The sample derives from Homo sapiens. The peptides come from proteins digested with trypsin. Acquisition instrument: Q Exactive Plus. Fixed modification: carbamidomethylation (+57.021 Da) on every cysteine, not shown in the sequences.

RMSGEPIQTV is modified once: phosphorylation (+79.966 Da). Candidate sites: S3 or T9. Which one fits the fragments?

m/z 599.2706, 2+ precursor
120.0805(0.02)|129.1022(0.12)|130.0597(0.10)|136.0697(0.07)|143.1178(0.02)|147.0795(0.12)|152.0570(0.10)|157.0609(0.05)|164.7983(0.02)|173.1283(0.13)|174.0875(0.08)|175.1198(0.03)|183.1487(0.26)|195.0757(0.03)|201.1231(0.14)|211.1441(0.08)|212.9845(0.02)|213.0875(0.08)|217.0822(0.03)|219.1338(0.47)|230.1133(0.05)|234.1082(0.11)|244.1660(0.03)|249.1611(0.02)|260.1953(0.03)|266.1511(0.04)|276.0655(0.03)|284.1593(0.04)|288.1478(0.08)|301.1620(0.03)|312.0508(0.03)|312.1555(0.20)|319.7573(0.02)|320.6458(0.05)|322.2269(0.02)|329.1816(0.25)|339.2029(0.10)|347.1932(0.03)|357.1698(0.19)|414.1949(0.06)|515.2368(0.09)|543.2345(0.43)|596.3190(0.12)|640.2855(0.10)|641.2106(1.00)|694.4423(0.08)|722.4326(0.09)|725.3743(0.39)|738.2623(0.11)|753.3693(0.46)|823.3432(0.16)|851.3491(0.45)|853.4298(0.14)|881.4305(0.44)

So it is S3: RMS(ph)GEPIQTV. Ion(s) y2 at 219.1338, b5 at 641.2106 and b7 at 851.3491: match for S3, no match for T9.

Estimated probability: 99%
Annotated peaks: 183.1487 = internal PI-CO | 201.1231 = y2-H2O | 211.1441 = internal PI | 219.1338 = y2 | 230.1133 = internal QT | 288.1478 = b2 | 320.6458 = b6-H3PO4²⁺ | 329.1816 = y3-H2O | 339.2029 = internal PIQ | 347.1932 = y3 | 357.1698 = b3-H3PO4 | 414.1949 = b4-H3PO4 | 543.2345 = b5-H3PO4 | 640.2855 = b6-H3PO4 | 641.2106 = b5 | 725.3743 = y7-H2O | 738.2623 = b6 | 753.3693 = b7-H3PO4 | 851.3491 = b7 | 881.4305 = b8-H3PO4